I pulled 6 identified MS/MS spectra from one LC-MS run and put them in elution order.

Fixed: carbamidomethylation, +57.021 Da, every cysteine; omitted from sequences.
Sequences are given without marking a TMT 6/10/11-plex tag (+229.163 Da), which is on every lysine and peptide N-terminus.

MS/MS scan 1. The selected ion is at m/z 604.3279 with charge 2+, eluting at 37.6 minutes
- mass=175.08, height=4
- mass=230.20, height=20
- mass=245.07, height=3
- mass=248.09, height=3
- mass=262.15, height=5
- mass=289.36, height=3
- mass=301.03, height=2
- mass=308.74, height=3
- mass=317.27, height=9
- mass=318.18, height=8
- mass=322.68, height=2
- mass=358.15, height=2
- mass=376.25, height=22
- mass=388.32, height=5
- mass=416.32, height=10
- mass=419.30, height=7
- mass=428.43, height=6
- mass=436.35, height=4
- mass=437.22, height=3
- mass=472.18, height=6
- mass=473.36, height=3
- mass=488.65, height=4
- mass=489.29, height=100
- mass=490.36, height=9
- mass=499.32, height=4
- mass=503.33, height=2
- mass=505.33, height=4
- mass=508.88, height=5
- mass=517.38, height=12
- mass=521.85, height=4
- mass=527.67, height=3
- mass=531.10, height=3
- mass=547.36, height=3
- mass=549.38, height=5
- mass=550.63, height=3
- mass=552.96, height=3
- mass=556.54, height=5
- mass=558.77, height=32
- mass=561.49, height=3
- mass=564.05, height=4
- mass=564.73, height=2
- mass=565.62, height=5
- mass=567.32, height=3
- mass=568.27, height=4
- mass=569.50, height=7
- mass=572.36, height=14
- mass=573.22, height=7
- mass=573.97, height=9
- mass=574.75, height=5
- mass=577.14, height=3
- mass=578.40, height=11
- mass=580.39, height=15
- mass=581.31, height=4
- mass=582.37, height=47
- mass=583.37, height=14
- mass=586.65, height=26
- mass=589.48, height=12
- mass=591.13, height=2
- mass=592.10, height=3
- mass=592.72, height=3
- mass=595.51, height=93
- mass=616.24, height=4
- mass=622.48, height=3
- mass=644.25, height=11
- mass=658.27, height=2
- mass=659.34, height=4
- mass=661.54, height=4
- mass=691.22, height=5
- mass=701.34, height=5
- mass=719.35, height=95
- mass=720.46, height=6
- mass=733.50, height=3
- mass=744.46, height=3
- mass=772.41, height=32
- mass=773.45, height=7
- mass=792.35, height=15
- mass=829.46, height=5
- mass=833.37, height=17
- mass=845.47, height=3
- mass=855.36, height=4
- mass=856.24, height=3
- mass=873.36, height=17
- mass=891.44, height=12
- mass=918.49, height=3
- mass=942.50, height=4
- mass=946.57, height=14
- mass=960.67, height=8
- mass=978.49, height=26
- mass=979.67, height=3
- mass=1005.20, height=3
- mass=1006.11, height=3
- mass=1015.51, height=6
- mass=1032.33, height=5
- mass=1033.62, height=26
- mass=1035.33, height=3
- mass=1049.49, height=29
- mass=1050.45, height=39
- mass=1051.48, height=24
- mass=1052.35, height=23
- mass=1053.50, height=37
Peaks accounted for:
| m/z | ion |
|---|---|
| 175.08 | y1 +R |
| 262.15 | y2 +S |
| 489.29 | y4 +NL |
| 792.35 | y7 +TSD |
| 891.44 | y8 +V |
| 317.27 | b1 +S |
| 416.32 | b2 +V |
| 517.38 | b3 +T |
| 719.35 | b5 +SD |
| 833.37 | b6 +N |
| 946.57 | b7 +L |
| 1033.62 | b8 +S |
| 873.36 | y8-18 |
| 499.32 | b3-18 |
| 701.34 | b5-18 |
| 1015.51 | b8-18 |
| 595.51 | precursor-18^2+ |
| 490.36 | y4 isotope |
| 720.46 | b5 isotope |
Sequence: SVTSDNLSR (near certain)
Source protein: Microtubule-associated protein RP/EB family member 1 (MAPRE1, Q15691)

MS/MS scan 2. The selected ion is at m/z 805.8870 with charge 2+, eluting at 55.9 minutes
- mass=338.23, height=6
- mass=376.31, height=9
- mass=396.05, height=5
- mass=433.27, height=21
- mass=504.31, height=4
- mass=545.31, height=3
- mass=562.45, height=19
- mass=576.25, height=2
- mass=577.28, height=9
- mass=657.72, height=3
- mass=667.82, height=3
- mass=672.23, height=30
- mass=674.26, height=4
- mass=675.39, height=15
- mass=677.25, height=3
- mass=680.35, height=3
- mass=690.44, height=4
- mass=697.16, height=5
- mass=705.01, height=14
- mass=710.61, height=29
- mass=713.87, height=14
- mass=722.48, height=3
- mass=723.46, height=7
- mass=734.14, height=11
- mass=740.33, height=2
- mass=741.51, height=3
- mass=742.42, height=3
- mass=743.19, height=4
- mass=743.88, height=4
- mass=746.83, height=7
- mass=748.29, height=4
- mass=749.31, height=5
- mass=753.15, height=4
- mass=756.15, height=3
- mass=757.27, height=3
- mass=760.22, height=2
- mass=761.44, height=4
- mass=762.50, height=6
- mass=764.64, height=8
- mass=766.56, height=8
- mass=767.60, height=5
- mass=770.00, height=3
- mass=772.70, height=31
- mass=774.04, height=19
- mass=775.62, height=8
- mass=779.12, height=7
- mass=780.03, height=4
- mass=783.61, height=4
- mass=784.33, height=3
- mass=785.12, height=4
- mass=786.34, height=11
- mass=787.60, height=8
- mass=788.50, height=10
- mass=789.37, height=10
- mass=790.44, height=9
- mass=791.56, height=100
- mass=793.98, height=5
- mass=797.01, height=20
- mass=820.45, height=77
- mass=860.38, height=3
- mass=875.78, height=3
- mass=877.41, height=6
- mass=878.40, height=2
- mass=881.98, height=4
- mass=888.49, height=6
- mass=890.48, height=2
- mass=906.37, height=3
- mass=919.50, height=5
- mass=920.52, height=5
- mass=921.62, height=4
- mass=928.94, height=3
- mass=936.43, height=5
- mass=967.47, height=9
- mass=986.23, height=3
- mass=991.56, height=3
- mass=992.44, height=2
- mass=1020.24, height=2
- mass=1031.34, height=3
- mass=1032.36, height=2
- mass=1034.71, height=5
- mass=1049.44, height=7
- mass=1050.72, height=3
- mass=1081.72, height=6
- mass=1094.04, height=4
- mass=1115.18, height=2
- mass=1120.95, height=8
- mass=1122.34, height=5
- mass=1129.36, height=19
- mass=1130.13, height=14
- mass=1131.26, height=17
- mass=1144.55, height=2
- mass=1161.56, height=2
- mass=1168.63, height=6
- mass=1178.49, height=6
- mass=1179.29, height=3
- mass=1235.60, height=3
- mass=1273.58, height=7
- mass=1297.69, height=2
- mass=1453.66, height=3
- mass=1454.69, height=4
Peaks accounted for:
| m/z | ion |
|---|---|
| 338.23 | y2 +YR |
| 734.14 | y6 |
| 791.56 | y7 +G |
| 906.37 | y8 +N[+0.9840] |
| 577.28 | b3 +SME |
| 820.45 | b5 +QN[+0.9840] |
| 877.41 | b6 +G |
| 1031.34 | b8 +PG |
| 1144.55 | b9 +L |
| 1273.58 | b10 +E |
| 888.49 | y8-18 |
| 860.38 | b6-17 |
| 677.25 | a4 |
| 797.01 | precursor-18^2+ |
| 878.40 | b6 isotope |
| 1032.36 | b8 isotope |
Sequence: SMEQN[+0.9840]GPGLEYR (near certain)
Source protein: Neural cell adhesion molecule L1-like protein (CHL1, O00533)

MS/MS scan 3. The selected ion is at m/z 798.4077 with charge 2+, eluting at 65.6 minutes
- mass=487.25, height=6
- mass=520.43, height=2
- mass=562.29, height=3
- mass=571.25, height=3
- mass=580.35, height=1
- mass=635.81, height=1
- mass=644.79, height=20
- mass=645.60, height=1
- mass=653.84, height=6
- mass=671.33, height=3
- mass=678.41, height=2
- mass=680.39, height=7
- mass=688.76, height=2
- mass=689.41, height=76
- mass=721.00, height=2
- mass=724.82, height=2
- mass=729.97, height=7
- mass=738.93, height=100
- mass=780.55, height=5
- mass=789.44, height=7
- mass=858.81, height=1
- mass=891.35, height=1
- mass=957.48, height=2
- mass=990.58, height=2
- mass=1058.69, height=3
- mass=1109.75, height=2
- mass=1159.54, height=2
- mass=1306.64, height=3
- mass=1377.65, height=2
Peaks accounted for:
| m/z | ion |
|---|---|
| 487.25 | b2 +QE |
| 671.33 | b4 +PS |
| 957.48 | b7 +QGT |
| 1058.69 | b8 +T |
| 1159.54 | b9 +T |
| 1306.64 | b10 +F |
| 1377.65 | b11 +A |
| 789.44 | precursor-18^2+ |
Sequence: QEPSQGTTTFAVT (very likely)
Source protein: Immunoglobulin heavy constant alpha 1 (IGHA1, P01876)

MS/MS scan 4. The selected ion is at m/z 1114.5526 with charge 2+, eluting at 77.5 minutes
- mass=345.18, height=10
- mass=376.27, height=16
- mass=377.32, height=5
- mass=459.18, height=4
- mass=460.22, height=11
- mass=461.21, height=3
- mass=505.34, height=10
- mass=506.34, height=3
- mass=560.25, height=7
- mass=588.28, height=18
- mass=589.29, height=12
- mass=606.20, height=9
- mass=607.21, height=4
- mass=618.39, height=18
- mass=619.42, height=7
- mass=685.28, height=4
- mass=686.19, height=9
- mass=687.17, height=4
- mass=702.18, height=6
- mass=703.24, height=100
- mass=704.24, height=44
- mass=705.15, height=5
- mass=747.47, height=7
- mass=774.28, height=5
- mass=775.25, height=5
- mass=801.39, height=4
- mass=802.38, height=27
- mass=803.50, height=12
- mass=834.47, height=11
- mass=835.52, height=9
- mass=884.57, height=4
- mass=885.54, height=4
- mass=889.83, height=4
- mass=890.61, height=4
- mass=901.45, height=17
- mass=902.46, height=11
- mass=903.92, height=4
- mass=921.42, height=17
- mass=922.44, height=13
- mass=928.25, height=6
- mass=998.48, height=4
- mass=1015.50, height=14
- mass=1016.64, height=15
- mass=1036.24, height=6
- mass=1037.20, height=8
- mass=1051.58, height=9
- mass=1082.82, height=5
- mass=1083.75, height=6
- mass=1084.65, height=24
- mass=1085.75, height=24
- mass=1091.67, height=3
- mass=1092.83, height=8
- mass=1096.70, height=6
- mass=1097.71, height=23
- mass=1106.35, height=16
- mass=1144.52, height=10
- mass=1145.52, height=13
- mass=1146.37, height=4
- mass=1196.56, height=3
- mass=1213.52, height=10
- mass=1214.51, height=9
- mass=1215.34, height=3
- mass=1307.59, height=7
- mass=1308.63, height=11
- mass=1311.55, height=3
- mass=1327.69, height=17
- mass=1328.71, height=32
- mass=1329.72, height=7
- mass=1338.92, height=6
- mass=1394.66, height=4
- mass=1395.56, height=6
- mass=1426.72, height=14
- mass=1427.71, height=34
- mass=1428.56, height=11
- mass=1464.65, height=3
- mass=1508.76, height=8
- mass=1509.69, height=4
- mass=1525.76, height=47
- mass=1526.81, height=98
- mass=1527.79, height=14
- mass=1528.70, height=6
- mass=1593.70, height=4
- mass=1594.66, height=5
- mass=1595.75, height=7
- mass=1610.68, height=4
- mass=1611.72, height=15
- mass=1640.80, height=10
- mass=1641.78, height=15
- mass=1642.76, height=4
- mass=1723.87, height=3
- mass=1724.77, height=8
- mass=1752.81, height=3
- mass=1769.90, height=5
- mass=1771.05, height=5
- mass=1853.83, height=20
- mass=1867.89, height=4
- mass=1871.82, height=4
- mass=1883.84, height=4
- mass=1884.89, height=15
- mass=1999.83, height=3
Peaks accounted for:
| m/z | ion |
|---|---|
| 376.27 | y1 +K |
| 505.34 | y2 +E |
| 618.39 | y3 +L |
| 747.47 | y4 +E |
| 834.47 | y5 +S |
| 921.42 | y6 +S |
| 1084.65 | y7 +Y |
| 1213.52 | y8 +E |
| 1327.69 | y9 +N |
| 1426.72 | y10 +V |
| 1525.76 | y11 +V |
| 1640.80 | y12 +N[+0.9840] |
| 1769.90 | y13 +E |
| 885.54 | y13^2+ |
| 1883.84 | y14 +N |
| 345.18 | b1 +D |
| 459.18 | b2 +N |
| 588.28 | b3 +E |
| 703.24 | b4 +N[+0.9840] |
| 802.38 | b5 +V |
| 901.45 | b6 +V |
| 1015.50 | b7 +N |
| 1144.52 | b8 +E |
| 1307.59 | b9 +Y |
| 1394.66 | b10 +S |
| 1610.68 | b12 +SE |
| 1723.87 | b13 +L |
| 1196.56 | y8-17 |
| 1508.76 | y11-17 |
| 1752.81 | y13-17 |
| 685.28 | b4-18 |
| 686.19 | b4-17 |
| 998.48 | b7-17 |
| 1464.65 | b11-17 |
| 1593.70 | b12-17 |
| 560.25 | a3 |
| 1106.35 | precursor-17^2+ |
| 377.32 | y1 isotope |
| 506.34 | y2 isotope |
| 619.42 | y3 isotope |
| 687.17 | b4-17 isotope |
| 704.24 | b4 isotope |
| 803.50 | b5 isotope |
| 902.46 | b6 isotope |
| 1214.51 | y8 isotope |
| 1509.69 | y11-17 isotope |
| 1771.05 | y13 isotope |
Sequence: DNEN[+0.9840]VVNEYSSELEK (very likely)
Source protein: Fibrinogen beta chain (FGB, P02675)

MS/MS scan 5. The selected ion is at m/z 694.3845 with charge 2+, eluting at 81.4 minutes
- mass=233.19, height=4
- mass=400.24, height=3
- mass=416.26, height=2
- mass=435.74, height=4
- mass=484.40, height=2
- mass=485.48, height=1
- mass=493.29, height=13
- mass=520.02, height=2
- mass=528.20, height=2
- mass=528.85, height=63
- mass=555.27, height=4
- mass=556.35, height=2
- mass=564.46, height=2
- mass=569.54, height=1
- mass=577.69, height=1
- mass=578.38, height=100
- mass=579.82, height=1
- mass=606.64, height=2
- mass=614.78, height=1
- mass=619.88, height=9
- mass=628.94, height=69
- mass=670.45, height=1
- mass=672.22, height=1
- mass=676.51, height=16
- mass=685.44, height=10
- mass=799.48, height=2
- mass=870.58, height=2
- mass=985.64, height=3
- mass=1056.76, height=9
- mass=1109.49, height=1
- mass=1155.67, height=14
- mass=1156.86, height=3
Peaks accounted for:
| m/z | ion |
|---|---|
| 233.19 | y2 +TL |
| 670.45 | b5 |
| 799.48 | b6 +E |
| 870.58 | b7 +A |
| 985.64 | b8 +D |
| 1056.76 | b9 +A |
| 1155.67 | b10 +V |
| 685.44 | precursor-18^2+ |
| 1156.86 | b10 isotope |
Sequence: AIAANEADAVTL (very likely)
Source protein: Serotransferrin (TF, P02787)

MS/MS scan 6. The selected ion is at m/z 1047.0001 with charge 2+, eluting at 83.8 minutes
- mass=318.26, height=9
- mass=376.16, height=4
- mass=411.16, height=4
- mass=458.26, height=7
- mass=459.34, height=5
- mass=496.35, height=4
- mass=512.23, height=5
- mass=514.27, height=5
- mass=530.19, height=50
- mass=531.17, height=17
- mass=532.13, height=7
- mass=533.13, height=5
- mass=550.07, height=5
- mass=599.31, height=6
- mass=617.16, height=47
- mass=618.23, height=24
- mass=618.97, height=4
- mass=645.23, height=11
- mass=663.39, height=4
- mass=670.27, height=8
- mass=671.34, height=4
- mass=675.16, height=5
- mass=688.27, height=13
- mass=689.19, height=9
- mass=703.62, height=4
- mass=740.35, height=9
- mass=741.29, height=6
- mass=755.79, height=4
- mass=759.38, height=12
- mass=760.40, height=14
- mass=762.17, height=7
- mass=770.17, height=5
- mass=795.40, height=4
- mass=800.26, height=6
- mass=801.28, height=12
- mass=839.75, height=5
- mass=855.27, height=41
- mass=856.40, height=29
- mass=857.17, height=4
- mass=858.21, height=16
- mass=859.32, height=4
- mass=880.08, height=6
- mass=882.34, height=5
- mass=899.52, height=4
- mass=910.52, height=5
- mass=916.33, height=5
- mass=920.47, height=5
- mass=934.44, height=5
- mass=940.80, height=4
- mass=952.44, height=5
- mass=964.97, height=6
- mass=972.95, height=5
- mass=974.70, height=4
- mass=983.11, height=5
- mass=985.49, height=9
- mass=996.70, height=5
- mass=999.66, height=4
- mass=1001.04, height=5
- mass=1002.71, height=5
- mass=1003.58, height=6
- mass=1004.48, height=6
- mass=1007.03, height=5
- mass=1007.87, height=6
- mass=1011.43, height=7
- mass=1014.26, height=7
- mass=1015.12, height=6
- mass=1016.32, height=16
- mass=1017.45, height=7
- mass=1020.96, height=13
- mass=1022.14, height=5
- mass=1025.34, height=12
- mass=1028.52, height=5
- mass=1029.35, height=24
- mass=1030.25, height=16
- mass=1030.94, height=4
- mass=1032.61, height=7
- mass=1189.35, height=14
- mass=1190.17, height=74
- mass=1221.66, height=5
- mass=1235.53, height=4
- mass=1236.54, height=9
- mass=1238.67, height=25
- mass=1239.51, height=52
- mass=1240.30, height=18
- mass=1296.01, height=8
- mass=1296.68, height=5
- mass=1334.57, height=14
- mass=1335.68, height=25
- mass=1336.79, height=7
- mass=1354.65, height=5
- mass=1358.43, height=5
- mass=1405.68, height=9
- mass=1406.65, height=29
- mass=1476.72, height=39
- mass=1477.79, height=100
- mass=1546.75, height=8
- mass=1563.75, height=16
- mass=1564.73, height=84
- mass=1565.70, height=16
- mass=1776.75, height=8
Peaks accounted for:
| m/z | ion |
|---|---|
| 318.26 | y3 +PTT |
| 530.19 | y5 +PD |
| 617.16 | y6 +S |
| 688.27 | y7 +A |
| 759.38 | y8 +A |
| 858.21 | y9 +V |
| 1238.67 | y13 |
| 740.35 | b4 |
| 855.27 | b5 +D |
| 952.44 | b6 +P |
| 1235.53 | b9 +PGQ[+0.9840] |
| 1334.57 | b10 +V |
| 1405.68 | b11 +A |
| 1476.72 | b12 +A |
| 1563.75 | b13 +S |
| 599.31 | y6-18 |
| 670.27 | y7-18 |
| 1335.68 | y14-18 |
| 1406.65 | y15-18 |
| 934.44 | b6-18 |
| 1546.75 | b13-17 |
| 531.17 | y5 isotope |
| 618.23 | y6 isotope |
| 671.34 | y7-18 isotope |
| 856.40 | b5 isotope |
| 859.32 | y9 isotope |
| 1336.79 | y14-18 isotope |
Sequence: YFEADPPGQ[+0.9840]VAASPDPTT (very likely)
Source protein: 5-hydroxymethyl-dUMP N-hydrolase (DNPH1, O43598)

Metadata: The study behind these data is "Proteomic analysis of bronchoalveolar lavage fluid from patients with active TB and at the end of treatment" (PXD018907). The analysed material came from Homo sapiens. Sample conditions: material: bronchoalveolar lavage fluid supernatant; mixed groups: active TB pretreatment and end of treatment in one TMT set; extract: albumin and IgG depleted, C18 StageTip fractionated peptides; fraction: fraction 2. Proteins were digested with trypsin. Measured on Orbitrap Fusion Lumos (CID). Fragments were measured at unit resolution, so match them within 0.5 m/z.